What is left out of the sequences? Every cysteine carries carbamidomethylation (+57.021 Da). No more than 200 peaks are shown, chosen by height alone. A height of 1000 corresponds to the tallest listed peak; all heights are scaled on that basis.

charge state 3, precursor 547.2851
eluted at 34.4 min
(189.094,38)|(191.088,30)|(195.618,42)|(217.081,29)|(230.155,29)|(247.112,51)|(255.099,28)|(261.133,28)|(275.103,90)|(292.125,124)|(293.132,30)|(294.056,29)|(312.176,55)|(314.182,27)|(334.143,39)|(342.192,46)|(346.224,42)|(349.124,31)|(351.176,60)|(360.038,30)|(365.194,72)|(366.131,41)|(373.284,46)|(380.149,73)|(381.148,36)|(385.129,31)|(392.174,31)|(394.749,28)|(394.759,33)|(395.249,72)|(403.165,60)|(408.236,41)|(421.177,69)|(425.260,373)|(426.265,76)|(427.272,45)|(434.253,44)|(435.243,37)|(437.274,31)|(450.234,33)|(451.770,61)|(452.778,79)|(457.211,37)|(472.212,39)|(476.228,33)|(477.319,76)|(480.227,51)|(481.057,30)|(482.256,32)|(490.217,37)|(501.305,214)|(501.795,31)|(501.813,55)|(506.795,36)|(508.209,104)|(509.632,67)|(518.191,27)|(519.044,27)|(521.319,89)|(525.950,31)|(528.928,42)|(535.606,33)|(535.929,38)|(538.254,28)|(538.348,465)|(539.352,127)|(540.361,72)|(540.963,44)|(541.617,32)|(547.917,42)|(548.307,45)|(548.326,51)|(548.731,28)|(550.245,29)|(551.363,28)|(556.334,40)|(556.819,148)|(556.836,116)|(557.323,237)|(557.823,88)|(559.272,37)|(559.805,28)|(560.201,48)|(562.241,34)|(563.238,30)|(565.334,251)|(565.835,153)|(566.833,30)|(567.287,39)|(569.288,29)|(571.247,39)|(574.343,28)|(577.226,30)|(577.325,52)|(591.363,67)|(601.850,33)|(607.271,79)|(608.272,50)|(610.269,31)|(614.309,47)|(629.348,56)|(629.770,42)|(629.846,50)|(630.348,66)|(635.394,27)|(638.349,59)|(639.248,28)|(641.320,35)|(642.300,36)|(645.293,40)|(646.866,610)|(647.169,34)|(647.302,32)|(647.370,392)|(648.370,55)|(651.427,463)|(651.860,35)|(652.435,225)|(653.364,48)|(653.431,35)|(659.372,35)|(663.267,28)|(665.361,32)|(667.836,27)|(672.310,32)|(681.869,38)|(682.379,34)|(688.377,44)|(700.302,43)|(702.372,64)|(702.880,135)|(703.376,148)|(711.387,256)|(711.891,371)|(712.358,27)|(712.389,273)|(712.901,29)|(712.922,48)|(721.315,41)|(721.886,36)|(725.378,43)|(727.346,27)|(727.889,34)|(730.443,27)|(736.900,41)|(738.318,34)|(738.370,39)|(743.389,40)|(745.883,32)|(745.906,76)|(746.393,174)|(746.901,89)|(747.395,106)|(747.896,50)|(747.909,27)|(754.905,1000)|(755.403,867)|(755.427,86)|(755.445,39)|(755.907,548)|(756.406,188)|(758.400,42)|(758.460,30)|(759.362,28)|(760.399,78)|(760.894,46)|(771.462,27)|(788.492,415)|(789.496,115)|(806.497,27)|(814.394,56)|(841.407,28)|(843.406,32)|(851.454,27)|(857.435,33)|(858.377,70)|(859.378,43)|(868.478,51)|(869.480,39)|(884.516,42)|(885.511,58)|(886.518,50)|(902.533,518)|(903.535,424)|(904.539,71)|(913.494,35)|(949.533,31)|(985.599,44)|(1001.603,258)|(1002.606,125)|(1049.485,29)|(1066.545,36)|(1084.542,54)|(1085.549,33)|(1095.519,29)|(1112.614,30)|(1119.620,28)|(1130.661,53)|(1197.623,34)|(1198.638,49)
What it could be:
#1 MSEYQVNHLIVHR[+14.0157] [likely]
Precursor neutral mass: 1638.833 Da
Fragment assignments: 191.088 [a(2)]; 217.081 [int SE]; 351.176 [int VNH]; 365.194 [int NHL]; 380.149 [int SEY]; 381.148 [int SEY isotope]; 394.749 [y(6) 2+]; 408.236 [y(3)-NH3]; 425.260 [y(3)]; 426.265 [y(3) isotope]; 427.272 [y(3) 2nd isotope]; 451.770 [y(7) 2+]; 501.305 [y(8) 2+]; 521.319 [y(4)-NH3]; 538.348 [y(4)]; 539.352 [y(4) isotope]; 556.819 [y(9)-NH3 2+]; 565.334 [y(9) 2+]; 565.835 [y(9) 2+ isotope]; 638.349 [y(10)-NH3 2+]; 639.248 [b(5)]; 646.866 [y(10) 2+]; 647.370 [y(10) 2+ isotope]; 651.427 [y(5)]; 652.435 [y(5) isotope]; 702.880 [y(11)-NH3 2+]; 703.376 [y(11)-NH3 2+ isotope]; 711.387 [y(11) 2+]; 711.891 [y(11) 2+ isotope]; 712.389 [y(11) 2+ 2nd isotope]; 738.318 [b(6)]; 746.393 [y(12)-NH3 2+]; 746.901 [y(12)-NH3 2+ isotope]; 754.905 [y(12) 2+]; 755.403 [y(12) 2+ isotope]; 755.907 [y(12) 2+ 2nd isotope]; 756.406 [y(12) 2+ 3rd isotope]; 771.462 [y(6)-NH3]; 788.492 [y(6)]; 789.496 [y(6) isotope]; 885.511 [y(7)-NH3]; 886.518 [y(7)-NH3 isotope]; 902.533 [y(7)]; 903.535 [y(7) isotope]; 904.539 [y(7) 2nd isotope]; 1001.603 [y(8)]; 1002.606 [y(8) isotope]

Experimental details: Source organism: Adineta vaga. Sample conditions: material: whole animal soluble protein extract. Digestion of the proteins employed trypsin. Instrument for these spectra: timsTOF Pro.